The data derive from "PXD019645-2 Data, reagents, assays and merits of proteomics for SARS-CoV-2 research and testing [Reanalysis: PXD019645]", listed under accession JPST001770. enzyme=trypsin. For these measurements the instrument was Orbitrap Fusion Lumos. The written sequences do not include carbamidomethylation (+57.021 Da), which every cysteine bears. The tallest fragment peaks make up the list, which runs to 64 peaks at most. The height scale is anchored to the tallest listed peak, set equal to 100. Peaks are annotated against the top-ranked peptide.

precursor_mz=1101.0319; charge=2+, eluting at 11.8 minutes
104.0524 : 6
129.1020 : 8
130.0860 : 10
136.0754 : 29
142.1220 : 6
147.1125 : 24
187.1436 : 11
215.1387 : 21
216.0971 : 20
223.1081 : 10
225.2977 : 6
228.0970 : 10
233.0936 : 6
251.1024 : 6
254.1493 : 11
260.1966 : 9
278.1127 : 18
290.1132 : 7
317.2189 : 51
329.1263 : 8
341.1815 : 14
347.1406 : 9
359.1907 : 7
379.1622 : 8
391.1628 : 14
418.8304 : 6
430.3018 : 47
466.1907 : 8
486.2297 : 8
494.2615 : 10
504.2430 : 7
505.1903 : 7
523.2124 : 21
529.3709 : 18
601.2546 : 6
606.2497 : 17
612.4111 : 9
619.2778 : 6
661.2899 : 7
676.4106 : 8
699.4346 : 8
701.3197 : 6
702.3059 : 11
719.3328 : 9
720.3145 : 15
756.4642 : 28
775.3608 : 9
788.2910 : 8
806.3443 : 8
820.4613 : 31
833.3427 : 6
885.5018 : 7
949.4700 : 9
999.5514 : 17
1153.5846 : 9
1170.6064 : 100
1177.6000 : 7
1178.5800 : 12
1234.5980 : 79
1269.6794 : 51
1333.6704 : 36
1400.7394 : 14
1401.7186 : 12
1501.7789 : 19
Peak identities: 147.1125 y1 +K, 260.1966 y2 +L, 317.2189 y3 +G, 430.3018 y4 +L, 529.3709 y5 +V, 676.4106 y6 +M[Oxidation], 820.4613 y8 +GS, 1177.6000 y11 +NNE, 1234.5980 y12 +G, 1333.6704 y13 +V, 215.1387 b2 +LT, 359.1907 b4 +GS, 129.1020 y1-H2O, 130.0860 y1-NH3, 612.4111 y6-CH4SO, 699.4346 y7-CH4SO, 756.4642 y8-CH4SO, 885.5018 y9-CH4SO, 999.5514 y10-CH4SO, 1170.6064 y12-CH4SO, 1269.6794 y13-CH4SO, 254.1493 b3-H2O, 341.1815 b4-H2O, 504.2430 b5-H2O, 619.2778 b6-NH3, 719.3328 b7-H2O, 720.3145 b7-NH3, 187.1436 a2, 216.0971 int. NT, 223.1081 int. SY-CO, 233.0936 int. TM, 251.1024 int. SY, 278.1127 int. YN, 329.1263 int. NTM-H2O, 347.1406 int. NTM, 379.1622 int. YNT, 391.1628 int. GSM[Oxidation]V, 466.1907 int. SYNT, 104.0524 immonium M, 136.0754 immonium Y
Interpretation: LTGSYNTMVGNNEGSM[Oxidation]VLGLK (0.99)
PTMs: oxidation on M16
Formula: C92H153N25O33S2
Precursor neutral mass: 2200.049 Da